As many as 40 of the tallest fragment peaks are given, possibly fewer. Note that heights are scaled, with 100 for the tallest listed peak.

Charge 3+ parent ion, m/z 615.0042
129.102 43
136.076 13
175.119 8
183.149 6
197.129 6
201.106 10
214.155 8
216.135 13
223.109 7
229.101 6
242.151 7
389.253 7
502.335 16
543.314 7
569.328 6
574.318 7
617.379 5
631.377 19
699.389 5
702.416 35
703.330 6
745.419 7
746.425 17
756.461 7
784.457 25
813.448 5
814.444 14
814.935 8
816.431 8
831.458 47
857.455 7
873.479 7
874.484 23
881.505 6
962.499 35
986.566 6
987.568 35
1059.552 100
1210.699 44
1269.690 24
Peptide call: SKTEKPIPMEAETIIR [firm]
Chemical formula: C80H139N21O26S
Calculated mass: 1841.9921 Da
Share of listed intensity explained: 57%
Cleavages seen: 10 of 15
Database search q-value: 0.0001
Taxon: Trichoplusia ni
Measured neutral mass: 1841.991 Da
Fragment assignments:
- y(1), 175.119
- internal PM-CO, 201.106
- b(2), 216.135
- internal PM, 229.101
- y(4), 502.335
- b(5), 574.318
- y(5), 631.377
- y(12)(2+), 699.389
- y(6), 702.416
- a(7), 756.461
- b(7), 784.457
- y(7)-H2O, 813.448
- y(14)(2+), 814.444
- y(7), 831.458
- b(8), 881.505
- y(8), 962.499
- y(9), 1059.552
- y(11), 1269.690

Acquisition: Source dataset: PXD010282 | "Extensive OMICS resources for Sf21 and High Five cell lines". Organisms in this study: Spodoptera frugiperda and Trichoplusia ni. Digestion: trypsin. These are deconvoluted peaks, so an ion of higher charge, the precursor included, can appear at its 1+ m/z.